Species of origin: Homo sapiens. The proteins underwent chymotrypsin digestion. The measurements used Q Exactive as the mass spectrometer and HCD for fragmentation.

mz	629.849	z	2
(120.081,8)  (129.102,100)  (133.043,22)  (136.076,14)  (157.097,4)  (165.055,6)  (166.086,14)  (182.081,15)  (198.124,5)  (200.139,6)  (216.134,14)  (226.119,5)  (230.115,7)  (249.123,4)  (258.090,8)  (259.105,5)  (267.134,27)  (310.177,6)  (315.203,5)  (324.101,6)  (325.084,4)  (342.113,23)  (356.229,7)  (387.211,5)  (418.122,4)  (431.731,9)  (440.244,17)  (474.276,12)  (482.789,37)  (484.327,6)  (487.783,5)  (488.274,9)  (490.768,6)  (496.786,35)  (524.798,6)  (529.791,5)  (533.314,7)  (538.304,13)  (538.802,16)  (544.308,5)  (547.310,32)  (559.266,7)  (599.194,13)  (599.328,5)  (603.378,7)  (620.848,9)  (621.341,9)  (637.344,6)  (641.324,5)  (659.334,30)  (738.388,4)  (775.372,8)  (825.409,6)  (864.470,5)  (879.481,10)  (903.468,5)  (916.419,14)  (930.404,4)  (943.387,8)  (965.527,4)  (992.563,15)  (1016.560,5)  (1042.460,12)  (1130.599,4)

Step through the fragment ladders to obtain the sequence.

Given a precursor m/z of 629.849 and a charge of 2+, the neutral mass equals 1257.683 Da.

From the C-terminus, the y series, with water plus one proton (19.018) as its origin:
y1 166.086: +147.068 = F
y2 267.134: +101.048 = T
y 775.372: +508.238 = an open gap
y 903.468: +128.096 = K
y 1016.560: +113.092 = L/I
y 1130.599: +114.039 = N
From the last y ion to the whole peptide (MH+): 128.09 = K

b ions read from the N-terminal end; the starting point is a proton (1.007):
b 356.229: +355.222 = an open gap
b 484.327: +128.098 = K
b 879.481: +395.154 = an open gap
b 992.563: +113.082 = L/I
Delta (MH+ - H2O - last b): 248.12 = tentatively F + T, order unknown

Sequence with mass gaps: KNLK[395.154 Da]LTF. Mass does not tell L from I, so L stands for either.

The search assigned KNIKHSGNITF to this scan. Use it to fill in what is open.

The gap of 395.154 is HSGN, calculated 395.155.
Its calculated mass is 1257.683 Da, and the precursor gives 1257.683.

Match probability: 99%
Annotated peaks:
- Imm-F, 120.081
- y1, 166.086
- b2-NH3, 226.119
- y2-H2O, 249.123
- internal SGN, 259.105
- y2, 267.134
- b3, 356.229
- b8-NH3 2+, 431.731
- b8 2+, 440.244
- b4, 484.327
- b9-H2O 2+, 487.783
- b9-NH3 2+, 488.274
- b9 2+, 496.786
- b10-H2O 2+, 538.304
- b10-NH3 2+, 538.802
- b10 2+, 547.310
- b5-H2O, 603.378
- parent-H2O 2+, 620.848
- parent-NH3 2+, 621.341
- y7, 775.372
- b8, 879.481
- y8, 903.468
- b9, 992.563
- y9, 1016.560
- y10, 1130.599